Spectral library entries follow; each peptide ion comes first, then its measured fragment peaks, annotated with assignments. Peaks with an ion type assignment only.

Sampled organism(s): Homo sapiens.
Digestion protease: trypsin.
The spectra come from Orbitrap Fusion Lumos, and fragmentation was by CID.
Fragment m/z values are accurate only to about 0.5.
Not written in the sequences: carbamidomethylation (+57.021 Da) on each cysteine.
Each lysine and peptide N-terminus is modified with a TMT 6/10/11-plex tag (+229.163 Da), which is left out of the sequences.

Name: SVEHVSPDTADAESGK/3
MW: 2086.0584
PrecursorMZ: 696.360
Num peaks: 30
341.9 22 b4^2
376.3 12 y1
391.4 16 b5^2
433.3 41 y2
520.4 80 y3
521.4 26 y3 M+1
541.1 36 b8^2
545.3 16 b3
591.6 19 b9^2
610.3 29 y10^2
626.7 7 b10^2
631.4 6 y4-H2O
649.4 45 y4
650.4 22 y4 M+1
654.1 38 y11^2
682.4 22 b4
683.4 10 b4 M+1
684.7 100 b11^2
720.4 93 y5
721.4 19 y5 M+1
781.5 31 b5
784.3 25 b13^2
828.3 52 b14^2
835.4 37 y6
850.5 8 b6-H2O
868.4 42 b6
906.5 12 y7
1007.6 12 y8
1219.6 15 y10
1306.7 7 y11
Certainty: confident, 99%

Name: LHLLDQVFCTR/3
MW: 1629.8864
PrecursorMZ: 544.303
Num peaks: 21
276.2 3 y2
297.3 22 b3^2
343.2 4 b1
353.9 17 b4^2
411.5 51 b5^2
436.1 15 y3
437.2 4 y3 M+1
475.5 100 b6^2
480.2 29 b2
481.3 11 b2 M+1
525.1 73 b7^2
583.2 61 y4
593.4 19 b3
598.6 11 b8^2
682.3 19 y5
706.4 6 b4
810.3 10 y6
821.5 5 b5
908.4 4 y7-NH3
909.4 3 y7-NH3 M+1
925.4 16 y7
Certainty: confident, 99%